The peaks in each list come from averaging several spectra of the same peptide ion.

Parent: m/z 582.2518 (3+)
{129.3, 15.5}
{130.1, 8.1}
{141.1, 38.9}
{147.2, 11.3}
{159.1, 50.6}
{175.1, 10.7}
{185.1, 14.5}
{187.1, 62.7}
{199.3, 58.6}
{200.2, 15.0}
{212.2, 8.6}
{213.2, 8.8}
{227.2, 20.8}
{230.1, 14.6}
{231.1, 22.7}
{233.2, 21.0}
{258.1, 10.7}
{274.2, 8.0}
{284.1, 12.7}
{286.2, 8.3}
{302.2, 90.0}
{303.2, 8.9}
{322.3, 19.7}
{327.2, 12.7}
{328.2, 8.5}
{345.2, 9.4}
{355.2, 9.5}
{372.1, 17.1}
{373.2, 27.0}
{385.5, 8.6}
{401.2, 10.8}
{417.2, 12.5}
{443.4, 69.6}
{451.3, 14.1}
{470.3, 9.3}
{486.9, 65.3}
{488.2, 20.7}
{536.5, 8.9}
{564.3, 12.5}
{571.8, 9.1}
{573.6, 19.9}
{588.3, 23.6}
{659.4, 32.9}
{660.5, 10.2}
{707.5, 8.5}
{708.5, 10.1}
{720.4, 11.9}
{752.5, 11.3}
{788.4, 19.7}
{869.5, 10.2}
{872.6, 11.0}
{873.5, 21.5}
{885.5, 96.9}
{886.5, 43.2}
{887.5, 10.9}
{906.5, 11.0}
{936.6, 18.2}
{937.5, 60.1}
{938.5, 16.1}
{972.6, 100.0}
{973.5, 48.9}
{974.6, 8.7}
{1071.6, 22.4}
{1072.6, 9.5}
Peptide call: ADDADDAVSPEAHEFR
P(correct): 0.99
PTMs: none
Calculated mass: 1743.7336 Da
Backbone bonds with an ion: 14 of 15
Stretches of unproven order: A1-D2
Labelled peaks: 159.1 = a2, 175.1 = y1, 187.1 = b2, 274.2 = a3, 284.1 = b3-H2O, 302.2 = b3, 322.3 = y2, 345.2 = a4, 355.2 = b4-H2O, 373.2 = b4, 443.4 = y7 2+, 451.3 = y3, 470.3 = b10-H2O 2+ or b5-H2O, 486.9 = y8 2+, 488.2 = b5, 536.5 = y9 2+, 571.8 = y10 2+, 588.3 = y4, 659.4 = y5, 660.5 = y5 iso1, 788.4 = y6, 885.5 = y7, 886.5 = y7 iso1, 972.6 = y8, 973.5 = y8 iso1, 1071.6 = y9, 1072.6 = y9 iso1

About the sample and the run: Sample from Zea mays. Ions fragmented via HCD. Fragments were measured at unit resolution, so match them within 0.5 m/z.